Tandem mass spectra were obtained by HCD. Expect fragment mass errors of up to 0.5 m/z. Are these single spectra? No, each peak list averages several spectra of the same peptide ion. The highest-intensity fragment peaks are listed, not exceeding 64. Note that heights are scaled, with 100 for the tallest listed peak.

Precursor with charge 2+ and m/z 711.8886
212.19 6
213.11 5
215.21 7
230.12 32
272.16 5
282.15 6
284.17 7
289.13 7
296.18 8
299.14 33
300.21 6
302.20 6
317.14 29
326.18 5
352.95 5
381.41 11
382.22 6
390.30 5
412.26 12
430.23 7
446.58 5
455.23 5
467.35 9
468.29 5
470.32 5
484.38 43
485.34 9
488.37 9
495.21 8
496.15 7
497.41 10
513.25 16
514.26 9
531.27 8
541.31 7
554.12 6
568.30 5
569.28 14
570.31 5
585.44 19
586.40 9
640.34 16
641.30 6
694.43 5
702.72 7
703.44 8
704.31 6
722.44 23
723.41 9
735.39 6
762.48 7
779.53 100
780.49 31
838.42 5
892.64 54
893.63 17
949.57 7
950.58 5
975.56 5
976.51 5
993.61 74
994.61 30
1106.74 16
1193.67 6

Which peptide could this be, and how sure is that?
DNSLTIGHTPLVR
Confidence: 99%
Other possibilities: none in contention

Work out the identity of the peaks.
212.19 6 b2-H2O+
213.11 5 ?
215.21 7 ?
230.12 32 b2+
272.16 5 ?
282.15 6 ?
284.17 7 ?
289.13 7 a3+
296.18 8 ?
299.14 33 b3-H2O+
300.21 6 ?
302.20 6 ?
317.14 29 b3+
326.18 5 ?
352.95 5 ?
381.41 11 y7-H2O++
382.22 6 ?
390.30 5 y7++
412.26 12 b4-H2O+
430.23 7 b4+
446.58 5 ?
455.23 5 ?
467.35 9 y4-NH3+
468.29 5 ?
470.32 5 ?
484.38 43 y4+
485.34 9 y4+ iso1
488.37 9 y9-H2O++
495.21 8 ?
496.15 7 ?
497.41 10 y9++
513.25 16 b5-H2O+
514.26 9 ?
531.27 8 b5+
541.31 7 ?
554.12 6 ?
568.30 5 y5-NH3+
569.28 14 ?
570.31 5 ?
585.44 19 y5+
586.40 9 y5+ iso1
640.34 16 ?
641.30 6 ?
694.43 5 ?
702.72 7 ?
703.44 8 ?
704.31 6 ?
722.44 23 y6+
723.41 9 y6+ iso1
735.39 6 ?
762.48 7 y7-NH3+
779.53 100 y7+
780.49 31 y7+ iso1
838.42 5 b8+
892.64 54 y8+
893.63 17 y8+ iso1
949.57 7 ?
950.58 5 ?
975.56 5 y9-H2O+
976.51 5 ?
993.61 74 y9+
994.61 30 y9+ iso1
1106.74 16 y10+
1193.67 6 y11+